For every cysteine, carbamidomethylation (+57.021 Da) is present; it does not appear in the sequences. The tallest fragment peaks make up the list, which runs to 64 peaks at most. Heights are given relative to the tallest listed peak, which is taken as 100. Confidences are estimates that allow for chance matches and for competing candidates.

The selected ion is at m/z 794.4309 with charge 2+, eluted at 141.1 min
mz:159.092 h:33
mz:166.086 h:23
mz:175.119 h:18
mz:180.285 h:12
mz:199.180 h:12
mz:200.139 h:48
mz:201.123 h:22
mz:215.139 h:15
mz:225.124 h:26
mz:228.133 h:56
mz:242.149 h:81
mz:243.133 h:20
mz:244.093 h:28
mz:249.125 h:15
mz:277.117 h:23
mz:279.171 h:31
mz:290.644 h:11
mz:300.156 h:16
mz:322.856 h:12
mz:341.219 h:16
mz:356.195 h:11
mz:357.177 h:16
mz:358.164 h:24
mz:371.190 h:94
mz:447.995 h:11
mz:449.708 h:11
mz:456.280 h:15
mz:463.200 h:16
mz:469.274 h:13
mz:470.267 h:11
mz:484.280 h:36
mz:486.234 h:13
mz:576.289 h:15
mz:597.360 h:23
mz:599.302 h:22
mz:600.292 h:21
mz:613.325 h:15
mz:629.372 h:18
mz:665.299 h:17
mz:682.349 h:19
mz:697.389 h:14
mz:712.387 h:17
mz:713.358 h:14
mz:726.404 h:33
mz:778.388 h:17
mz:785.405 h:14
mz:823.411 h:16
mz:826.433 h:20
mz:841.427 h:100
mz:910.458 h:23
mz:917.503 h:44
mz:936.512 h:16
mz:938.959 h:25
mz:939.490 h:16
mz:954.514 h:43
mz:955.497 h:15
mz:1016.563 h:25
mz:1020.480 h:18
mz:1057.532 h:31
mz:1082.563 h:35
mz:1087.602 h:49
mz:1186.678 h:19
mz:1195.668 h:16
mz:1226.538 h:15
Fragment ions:
- 166.086: y_1
- 279.171: y_2
- 242.149: b_2
- 371.190: b_3
- 484.280: b_4
- 597.360: b_5
- 726.404: b_6
- 841.427: b_7
- 954.514: b_8
- 1082.563: b_9
- 1195.668: b_10
- 225.124: b_2-NH3
- 823.411: b_7-H2O
- 936.512: b_8-H2O
- 456.280: a_4
- 341.219: internal LNL
- 356.195: internal QLN
- 357.177: internal DIQ
- 469.274: internal IQLN
Best hit: LQEILEDIQLNLF - 0.99
Mods: none
Error: -5.2 ppm
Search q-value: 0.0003
Measured neutral mass: 1586.847 Da
Specificity: one end was not made by the enzyme
Residues the ladder does not order: L1-Q2

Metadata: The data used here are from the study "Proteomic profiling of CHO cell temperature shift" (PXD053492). Origin (species): Cricetulus griseus. Sample details: strain: CHO-K1 (monoclonal antibody producing); material: cells; medium: SFM-II; treatment: temperature shift to 31 °C. The enzyme used for digestion was trypsin. Acquisition details: instrument Orbitrap Eclipse, fragmentation HCD.